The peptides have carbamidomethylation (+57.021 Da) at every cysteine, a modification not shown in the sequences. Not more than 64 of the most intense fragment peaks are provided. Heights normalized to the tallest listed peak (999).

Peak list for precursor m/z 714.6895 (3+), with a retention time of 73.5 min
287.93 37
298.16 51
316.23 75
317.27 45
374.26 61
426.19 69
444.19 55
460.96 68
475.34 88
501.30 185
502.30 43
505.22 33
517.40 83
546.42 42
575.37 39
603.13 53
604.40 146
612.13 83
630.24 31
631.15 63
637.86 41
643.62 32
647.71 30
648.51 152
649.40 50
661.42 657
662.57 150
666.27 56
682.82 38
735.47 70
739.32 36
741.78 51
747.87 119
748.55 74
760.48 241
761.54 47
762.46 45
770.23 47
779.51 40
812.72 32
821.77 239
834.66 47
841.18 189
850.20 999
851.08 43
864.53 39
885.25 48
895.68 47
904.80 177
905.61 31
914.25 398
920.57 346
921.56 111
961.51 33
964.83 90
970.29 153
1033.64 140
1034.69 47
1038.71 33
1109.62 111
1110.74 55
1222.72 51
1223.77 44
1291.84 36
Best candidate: (+27.99)-SVTQGFSFNILCVGETGIGK (0.65); S(+27.99)VTQGFSFNILCVGETGIGK (0.15); SVT(+27.99)QGFSFNILCVGETGIGK (0.05)
Protein: Septin-8 (Septin8, B0BNF1); Taxon: Rattus norvegicus
Fragment ions for the first candidate:
b3-H2O	298.16
b3	316.23
y4	374.26
b4-H2O	426.19
b4	444.19
y5	475.34
b5	501.30
b5 13C	502.30
y10(2+)	517.40
b10-H2O(2+)	546.42
y6	604.40
b11(2+)	612.13
b6	648.51
b6 13C	649.40
y7	661.42
y7 13C	662.57
b7	735.47
y14(2+)	747.87
y8	760.48
y8 13C	761.54
y15(2+)	821.77
b15(2+)	834.66
y16-H2O(2+)	841.18
y16(2+)	850.20
b8-H2O	864.53
y17(2+)	914.25
y9	920.57
y9 13C	921.56
y18(2+)	964.83
b18(2+)	970.29
y10	1033.64
y10 13C	1034.69
b10	1109.62
b10 13C	1110.74
b11	1222.72
b11 13C	1223.77

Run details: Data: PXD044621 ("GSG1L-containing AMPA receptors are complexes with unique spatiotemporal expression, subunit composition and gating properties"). Species sampled: Rattus norvegicus. The sample: material: brain membranes; extract: affinity purified protein complexes, in-gel tryptic digest. Digestion of the proteins employed trypsin. The measurements were made on LTQ Orbitrap Elite. Fragment tolerance: 0.5 m/z.